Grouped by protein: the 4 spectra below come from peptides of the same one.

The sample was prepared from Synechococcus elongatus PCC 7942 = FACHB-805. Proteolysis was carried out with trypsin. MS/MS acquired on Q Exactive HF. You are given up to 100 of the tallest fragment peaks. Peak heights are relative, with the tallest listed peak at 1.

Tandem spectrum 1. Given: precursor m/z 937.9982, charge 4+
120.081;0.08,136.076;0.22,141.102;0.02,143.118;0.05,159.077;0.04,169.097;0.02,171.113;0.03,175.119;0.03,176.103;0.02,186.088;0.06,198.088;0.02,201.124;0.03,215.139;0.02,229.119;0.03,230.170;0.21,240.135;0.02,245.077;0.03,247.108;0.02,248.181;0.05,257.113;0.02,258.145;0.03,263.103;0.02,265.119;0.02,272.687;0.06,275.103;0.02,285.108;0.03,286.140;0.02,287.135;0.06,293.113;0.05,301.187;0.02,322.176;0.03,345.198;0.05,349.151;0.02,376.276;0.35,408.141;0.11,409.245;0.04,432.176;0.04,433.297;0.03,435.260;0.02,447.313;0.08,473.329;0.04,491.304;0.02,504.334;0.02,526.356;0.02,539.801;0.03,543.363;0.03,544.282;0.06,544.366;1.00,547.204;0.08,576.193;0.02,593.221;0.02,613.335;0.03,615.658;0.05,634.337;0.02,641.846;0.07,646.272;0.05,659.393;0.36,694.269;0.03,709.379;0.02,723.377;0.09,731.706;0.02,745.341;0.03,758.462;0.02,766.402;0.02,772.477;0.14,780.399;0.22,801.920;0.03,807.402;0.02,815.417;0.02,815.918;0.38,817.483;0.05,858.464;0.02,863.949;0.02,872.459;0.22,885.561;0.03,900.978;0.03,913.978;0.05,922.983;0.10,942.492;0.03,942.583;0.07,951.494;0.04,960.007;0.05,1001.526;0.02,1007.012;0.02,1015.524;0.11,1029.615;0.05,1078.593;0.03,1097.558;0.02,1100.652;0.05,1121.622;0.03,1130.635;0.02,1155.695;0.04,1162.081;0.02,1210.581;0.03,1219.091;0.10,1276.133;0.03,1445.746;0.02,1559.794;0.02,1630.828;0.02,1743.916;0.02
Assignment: (+229.16)-DK(+229.16)DFNFGYNALTGQYEDLVASGILDPAK(+229.16), probability 0.99
What each peak is: 376.276 = y(1) | 447.313 = y(2) | 544.366 = y(3) | 272.687 = y(3)^2 | 659.393 = y(4) | 772.477 = y(5) | 885.561 = y(6) | 942.583 = y(7) | 1029.615 = y(8) | 1100.652 = y(9) | 345.198 = b(1) | 817.483 = b(3) | 409.245 = b(3)^2 | 1078.593 = b(5) | 539.801 = b(5)^2 | 613.335 = b(6)^2 | 641.846 = b(7)^2 | 1445.746 = b(8) | 723.377 = b(8)^2 | 1559.794 = b(9) | 780.399 = b(9)^2 | 1630.828 = b(10) | 815.918 = b(10)^2 | 1743.916 = b(11) | 872.459 = b(11)^2 | 922.983 = b(12)^2 | 951.494 = b(13)^2 | 1015.524 = b(14)^2 | 1219.091 = b(17)^2 | 526.356 = y(3)-H2O | 807.402 = b(10)-NH3^2 | 863.949 = b(11)-NH3^2 | 913.978 = b(12)-H2O^2 | 942.492 = b(13)-H2O^2 | 1007.012 = b(14)-NH3^2 | 1210.581 = b(17)-NH3^2 | 141.102 = PA-CO internal | 143.118 = VA-CO internal | 159.077 = TG internal | 169.097 = PA internal | 171.113 = VA internal | 186.088 = NA internal | 201.124 = DL-CO internal | 215.139 = LT internal | 229.119 = DL internal | 240.135 = VAS-H2O internal | 245.077 = ED internal | 258.145 = VAS internal | 263.103 = DF internal | 265.119 = YE-CO internal | 275.103 = YE-H2O internal | 287.135 = TGQ internal | 293.113 = YE internal | 349.151 = YNA internal | 408.141 = YED internal | 120.081 = imm. F | 136.076 = imm. Y | 230.170 = tag ion

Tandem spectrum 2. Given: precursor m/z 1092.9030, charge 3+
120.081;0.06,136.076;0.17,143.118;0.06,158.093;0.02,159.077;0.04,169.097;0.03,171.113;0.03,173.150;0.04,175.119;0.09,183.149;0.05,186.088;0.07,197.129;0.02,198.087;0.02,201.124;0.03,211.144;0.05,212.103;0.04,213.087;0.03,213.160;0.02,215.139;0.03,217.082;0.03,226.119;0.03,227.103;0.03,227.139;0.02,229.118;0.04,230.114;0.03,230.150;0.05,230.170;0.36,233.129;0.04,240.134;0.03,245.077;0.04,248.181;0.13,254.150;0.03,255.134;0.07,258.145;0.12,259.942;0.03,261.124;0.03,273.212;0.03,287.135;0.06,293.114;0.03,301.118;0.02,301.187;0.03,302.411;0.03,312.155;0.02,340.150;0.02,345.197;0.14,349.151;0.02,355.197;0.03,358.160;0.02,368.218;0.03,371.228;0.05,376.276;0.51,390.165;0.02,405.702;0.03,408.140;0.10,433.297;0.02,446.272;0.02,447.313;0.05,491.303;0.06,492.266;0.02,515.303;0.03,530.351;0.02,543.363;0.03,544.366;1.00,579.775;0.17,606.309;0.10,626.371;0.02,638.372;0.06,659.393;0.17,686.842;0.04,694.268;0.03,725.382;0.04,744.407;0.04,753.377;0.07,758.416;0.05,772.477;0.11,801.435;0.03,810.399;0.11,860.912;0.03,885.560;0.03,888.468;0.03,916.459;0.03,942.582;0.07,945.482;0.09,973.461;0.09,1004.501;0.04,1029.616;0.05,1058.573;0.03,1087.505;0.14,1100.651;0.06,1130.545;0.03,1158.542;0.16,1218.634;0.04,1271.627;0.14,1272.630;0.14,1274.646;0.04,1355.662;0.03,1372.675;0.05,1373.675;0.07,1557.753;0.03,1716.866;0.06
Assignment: (+229.16)-DFNFGYNALTGQYEDLVASGILDPAK(+229.16), probability 0.99
What each peak is: 376.276 = y(1) | 447.313 = y(2) | 544.366 = y(3) | 659.393 = y(4) | 772.477 = y(5) | 885.560 = y(6) | 942.582 = y(7) | 1029.616 = y(8) | 1100.651 = y(9) | 345.197 = b(1) | 492.266 = b(2) | 606.309 = b(3) | 753.377 = b(4) | 810.399 = b(5) | 973.461 = b(6) | 1087.505 = b(7) | 1158.542 = b(8) | 1271.627 = b(9) | 1372.675 = b(10) | 1557.753 = b(12) | 725.382 = a(4) | 1130.545 = a(8) | 143.118 = VA-CO internal | 158.093 = NA-CO internal | 159.077 = TG internal | 169.097 = PA internal | 171.113 = VA internal | 186.088 = NA internal | 197.129 = LT-H2O internal | 201.124 = DL-CO internal | 213.087 = DP internal | 213.160 = LV internal | 215.139 = LT internal | 217.082 = ED-CO internal | 229.118 = DL internal | 240.134 = VAS-H2O internal | 245.077 = ED internal | 258.145 = VAS internal | 287.135 = TGQ internal | 293.114 = YE internal | 340.150 = EDL-H2O internal | 349.151 = YNA internal | 358.160 = EDL internal | 371.228 = LVAS internal | 408.140 = YED internal | 120.081 = imm. F | 136.076 = imm. Y | 230.170 = tag ion | 1272.630 = b(9)+i | 1373.675 = b(10)+i

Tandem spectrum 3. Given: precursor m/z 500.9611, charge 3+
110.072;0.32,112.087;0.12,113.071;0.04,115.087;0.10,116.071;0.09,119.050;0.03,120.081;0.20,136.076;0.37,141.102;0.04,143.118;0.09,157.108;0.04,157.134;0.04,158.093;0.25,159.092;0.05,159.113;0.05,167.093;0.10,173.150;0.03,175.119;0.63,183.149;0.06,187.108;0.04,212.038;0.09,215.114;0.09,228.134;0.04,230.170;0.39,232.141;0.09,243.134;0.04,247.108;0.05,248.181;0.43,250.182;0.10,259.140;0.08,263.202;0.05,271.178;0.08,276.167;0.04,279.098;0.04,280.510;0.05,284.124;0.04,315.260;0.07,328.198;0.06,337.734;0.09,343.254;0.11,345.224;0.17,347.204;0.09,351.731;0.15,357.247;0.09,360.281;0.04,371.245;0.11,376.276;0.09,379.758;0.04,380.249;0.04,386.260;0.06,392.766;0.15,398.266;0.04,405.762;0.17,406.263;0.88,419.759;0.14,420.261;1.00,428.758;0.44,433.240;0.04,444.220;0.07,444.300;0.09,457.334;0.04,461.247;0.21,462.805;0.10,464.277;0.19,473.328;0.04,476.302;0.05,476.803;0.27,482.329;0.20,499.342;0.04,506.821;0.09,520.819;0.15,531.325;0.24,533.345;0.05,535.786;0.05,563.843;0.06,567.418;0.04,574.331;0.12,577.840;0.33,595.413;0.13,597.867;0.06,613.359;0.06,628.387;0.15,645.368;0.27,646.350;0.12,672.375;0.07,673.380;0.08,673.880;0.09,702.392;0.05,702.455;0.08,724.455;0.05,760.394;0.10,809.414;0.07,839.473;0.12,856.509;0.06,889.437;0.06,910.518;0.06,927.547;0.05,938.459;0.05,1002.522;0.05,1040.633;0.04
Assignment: (+229.16)-LRIEDALNATR, probability 0.99
What each peak is: 175.119 = y(1) | 276.167 = y(2) | 347.204 = y(3) | 461.247 = y(4) | 574.331 = y(5) | 645.368 = y(6) | 760.394 = y(7) | 889.437 = y(8) | 1002.522 = y(9) | 343.254 = b(1) | 250.182 = b(2)^2 | 371.245 = b(4)^2 | 856.509 = b(5) | 428.758 = b(5)^2 | 927.547 = b(6) | 464.277 = b(6)^2 | 1040.633 = b(7) | 520.819 = b(7)^2 | 577.840 = b(8)^2 | 613.359 = b(9)^2 | 157.108 = y(1)-H2O | 158.093 = y(1)-NH3 | 259.140 = y(2)-NH3 | 444.220 = y(4)-NH3 | 482.329 = b(2)-NH3 | 595.413 = b(3)-NH3 | 724.455 = b(4)-NH3 | 910.518 = b(6)-NH3 | 315.260 = a(1) | 112.087 = imm. R-NH3 | 230.170 = tag ion

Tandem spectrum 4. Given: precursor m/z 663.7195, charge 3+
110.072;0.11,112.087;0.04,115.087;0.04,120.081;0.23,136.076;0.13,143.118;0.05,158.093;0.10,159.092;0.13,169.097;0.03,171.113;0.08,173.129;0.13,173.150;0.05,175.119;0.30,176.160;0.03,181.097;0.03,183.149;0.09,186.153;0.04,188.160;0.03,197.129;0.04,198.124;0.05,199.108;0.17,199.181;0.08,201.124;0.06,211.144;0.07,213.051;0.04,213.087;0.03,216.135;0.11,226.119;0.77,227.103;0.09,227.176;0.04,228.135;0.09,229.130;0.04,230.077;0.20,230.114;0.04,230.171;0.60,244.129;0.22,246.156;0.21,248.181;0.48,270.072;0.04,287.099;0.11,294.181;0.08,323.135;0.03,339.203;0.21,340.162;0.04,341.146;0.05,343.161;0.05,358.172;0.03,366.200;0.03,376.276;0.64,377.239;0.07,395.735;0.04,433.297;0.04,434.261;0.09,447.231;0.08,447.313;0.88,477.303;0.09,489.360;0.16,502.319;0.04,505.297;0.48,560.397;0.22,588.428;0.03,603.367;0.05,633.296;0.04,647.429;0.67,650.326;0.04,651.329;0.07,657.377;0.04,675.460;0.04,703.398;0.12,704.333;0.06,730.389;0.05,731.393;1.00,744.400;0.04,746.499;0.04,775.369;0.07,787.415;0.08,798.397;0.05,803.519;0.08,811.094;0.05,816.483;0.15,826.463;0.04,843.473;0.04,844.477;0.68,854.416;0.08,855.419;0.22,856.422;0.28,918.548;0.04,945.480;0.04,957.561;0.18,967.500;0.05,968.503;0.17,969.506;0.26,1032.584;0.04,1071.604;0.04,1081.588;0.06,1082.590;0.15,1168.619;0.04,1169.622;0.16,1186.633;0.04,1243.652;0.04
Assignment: (+229.16)-FGAPEIINDGVSIAK(+229.16), probability 0.99
What each peak is: 376.276 = y(1) | 447.313 = y(2) | 560.397 = y(3) | 647.429 = y(4) | 746.499 = y(5) | 803.519 = y(6) | 918.548 = y(7) | 1032.584 = y(8) | 377.239 = b(1) | 434.261 = b(2) | 505.297 = b(3) | 731.393 = b(5) | 844.477 = b(6) | 957.561 = b(7) | 1071.604 = b(8) | 1186.633 = b(9) | 1243.652 = b(10) | 826.463 = b(6)-H2O | 1168.619 = b(9)-H2O | 477.303 = a(3) | 703.398 = a(5) | 816.483 = a(6) | 169.097 = AP internal | 173.129 = SI-CO internal | 199.108 = PE-CO internal | 199.181 = II-CO internal | 201.124 = SI internal | 226.119 = GAP internal | 227.103 = PE internal | 227.176 = II internal | 228.135 = IN internal | 230.077 = ND internal | 244.129 = GVS internal | 287.099 = NDG internal | 343.161 = IND internal | 120.081 = imm. F | 230.171 = tag ion

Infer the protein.
Chaperonin GroEL 2 (groEL2, Q5N3T6, Synechococcus sp.).

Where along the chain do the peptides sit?
FGAPEIINDGVSIAK (43-57), LRIEDALNATR (393-403), DKDFNFGYNALTGQYEDLVASGILDPAK (472-499), DFNFGYNALTGQYEDLVASGILDPAK (474-499).

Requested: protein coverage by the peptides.
54 of 555 amino acid residues (10%).